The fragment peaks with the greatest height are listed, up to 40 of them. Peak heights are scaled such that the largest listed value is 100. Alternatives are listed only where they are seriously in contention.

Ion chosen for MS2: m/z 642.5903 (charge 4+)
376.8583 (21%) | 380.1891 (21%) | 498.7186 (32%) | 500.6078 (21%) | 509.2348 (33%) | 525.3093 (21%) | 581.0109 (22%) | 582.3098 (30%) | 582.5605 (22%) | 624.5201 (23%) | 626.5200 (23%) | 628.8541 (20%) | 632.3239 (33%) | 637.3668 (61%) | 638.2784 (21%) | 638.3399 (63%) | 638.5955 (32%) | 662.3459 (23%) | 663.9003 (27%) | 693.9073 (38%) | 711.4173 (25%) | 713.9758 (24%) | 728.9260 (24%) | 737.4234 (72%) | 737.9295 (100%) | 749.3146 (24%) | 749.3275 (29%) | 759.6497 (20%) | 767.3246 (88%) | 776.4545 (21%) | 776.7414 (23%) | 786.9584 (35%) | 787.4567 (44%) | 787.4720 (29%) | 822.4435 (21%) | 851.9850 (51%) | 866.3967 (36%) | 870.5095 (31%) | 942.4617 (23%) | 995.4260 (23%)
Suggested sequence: ELHEEEVEVSLPRFKIEQKLD
P(correct): 99%
Elemental formula: C114H183N29O38
Calculated monoisotopic mass: 2566.3279 Da
Bonds covered: 9 of 20
Observed mass: 2566.332 Da
Peak annotations:
- b3, 380.1891
- b4, 509.2348
- y10-NH3++, 628.8541
- y5, 632.3239
- y10++, 637.3668
- b5, 638.2784
- y11++, 693.9073
- y12++, 737.4234
- y12++ isotope, 737.9295
- b6-H2O, 749.3146
- b6, 767.3246
- y13++, 786.9584
- y13++ isotope, 787.4567
- b8, 995.4260

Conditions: Derived from Mus musculus. Conditions of this sample: material: pancreas; extract: endogenous peptide extract. Undigested sample; no protease applied. The instrument used was timsTOF HT.